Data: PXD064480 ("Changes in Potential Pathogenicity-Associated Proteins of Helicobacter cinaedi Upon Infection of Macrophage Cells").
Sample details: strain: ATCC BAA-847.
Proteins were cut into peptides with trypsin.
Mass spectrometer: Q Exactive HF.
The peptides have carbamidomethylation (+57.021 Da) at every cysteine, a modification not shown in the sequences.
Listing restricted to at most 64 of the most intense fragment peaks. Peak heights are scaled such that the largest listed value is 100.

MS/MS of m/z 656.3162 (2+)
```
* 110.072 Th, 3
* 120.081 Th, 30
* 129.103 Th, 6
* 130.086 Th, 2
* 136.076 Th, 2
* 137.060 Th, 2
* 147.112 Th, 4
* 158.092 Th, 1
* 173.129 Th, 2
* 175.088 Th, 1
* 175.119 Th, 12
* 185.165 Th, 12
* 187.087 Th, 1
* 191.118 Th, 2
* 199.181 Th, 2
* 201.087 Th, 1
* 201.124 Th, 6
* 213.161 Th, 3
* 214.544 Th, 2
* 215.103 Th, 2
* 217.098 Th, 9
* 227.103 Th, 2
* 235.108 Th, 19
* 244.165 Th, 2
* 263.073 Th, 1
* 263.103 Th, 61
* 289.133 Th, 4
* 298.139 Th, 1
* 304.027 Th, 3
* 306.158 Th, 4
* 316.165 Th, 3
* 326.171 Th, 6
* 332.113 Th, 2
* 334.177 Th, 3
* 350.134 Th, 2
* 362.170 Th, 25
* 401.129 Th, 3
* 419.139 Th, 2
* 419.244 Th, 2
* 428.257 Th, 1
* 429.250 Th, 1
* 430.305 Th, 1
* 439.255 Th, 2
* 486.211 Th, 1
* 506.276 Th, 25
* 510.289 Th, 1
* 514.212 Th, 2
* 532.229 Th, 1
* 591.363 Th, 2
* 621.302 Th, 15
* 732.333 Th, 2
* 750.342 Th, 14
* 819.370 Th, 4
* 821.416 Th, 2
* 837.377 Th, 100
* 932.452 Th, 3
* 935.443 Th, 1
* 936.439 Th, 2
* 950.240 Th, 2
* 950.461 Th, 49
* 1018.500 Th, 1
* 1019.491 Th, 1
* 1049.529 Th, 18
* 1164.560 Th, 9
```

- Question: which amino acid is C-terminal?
  Arginine, written R.

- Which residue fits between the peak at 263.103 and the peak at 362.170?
  The observed gap, 99.067, agrees with the residue mass of valine (V), 99.068.

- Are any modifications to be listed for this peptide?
  None.

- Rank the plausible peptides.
  1. FDVISEDSIMR (almost certain)

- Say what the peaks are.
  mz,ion
120.08,immonium F
158.09,y1-NH3
173.13,internal IS-CO
175.12,y1
185.17,internal VI-CO
201.12,internal IS
213.16,internal VI
215.10,internal DV
235.11,a2
263.10,b2
289.13,y2-NH3
306.16,y2
334.18,a3
362.17,b3
419.14,internal SEDS
419.24,y3
506.28,y4
621.30,y5
732.33,y6-H2O
750.34,y6
819.37,y7-H2O
837.38,y7
932.45,y8-H2O
950.46,y8
1049.53,y9
1164.56,y10